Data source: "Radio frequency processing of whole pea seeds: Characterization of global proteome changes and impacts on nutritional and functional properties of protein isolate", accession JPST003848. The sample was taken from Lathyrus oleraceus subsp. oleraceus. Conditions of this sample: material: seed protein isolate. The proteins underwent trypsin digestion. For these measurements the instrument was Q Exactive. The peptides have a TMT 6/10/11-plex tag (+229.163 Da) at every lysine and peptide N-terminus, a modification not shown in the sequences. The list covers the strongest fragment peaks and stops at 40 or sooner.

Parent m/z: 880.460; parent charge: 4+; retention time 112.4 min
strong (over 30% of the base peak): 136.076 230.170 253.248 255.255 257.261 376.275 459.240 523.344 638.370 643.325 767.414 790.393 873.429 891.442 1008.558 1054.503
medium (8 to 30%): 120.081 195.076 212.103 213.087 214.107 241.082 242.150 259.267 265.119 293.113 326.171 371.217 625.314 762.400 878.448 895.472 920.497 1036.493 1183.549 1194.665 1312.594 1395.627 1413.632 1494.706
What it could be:
1. NDPSFTYEETVQTAISALQSVLQEDFK	very high, 99%
Intensity explained: 81%
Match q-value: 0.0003
Protein: Proteasome subunit alpha type (KIW84_013565, A0A9D5BKT1)
Position in protein: 185-211
Measured neutral mass: 3517.811 Da
Order not fixed by the main ion series: N1-D2, P3-S4, V11-Q19, S20-V21
Interpreted peaks: 120.08 (Imm-F) | 136.08 (Imm-Y) | 213.09 (internal DP) | 230.17 (tag ion) | 242.15 (internal LQ) | 265.12 (internal TY) | 293.11 (internal YE) | 376.28 (y1) | 459.24 (b2) | 523.34 (y2) | 625.31 (b4-H2O) | 638.37 (y3) | 643.33 (b4) | 762.40 (a5) | 767.41 (y4) | 790.39 (b5) | 873.43 (b6-H2O) | 878.45 (y5-NH3) | 891.44 (b6) | 895.47 (y5) | 1008.56 (y6) | 1036.49 (b7-H2O) | 1054.50 (b7) | 1183.55 (b8) | 1194.67 (y8) | 1312.59 (b9) | 1395.63 (b10-H2O) | 1413.63 (b10) | 1494.71 (b11-H2O)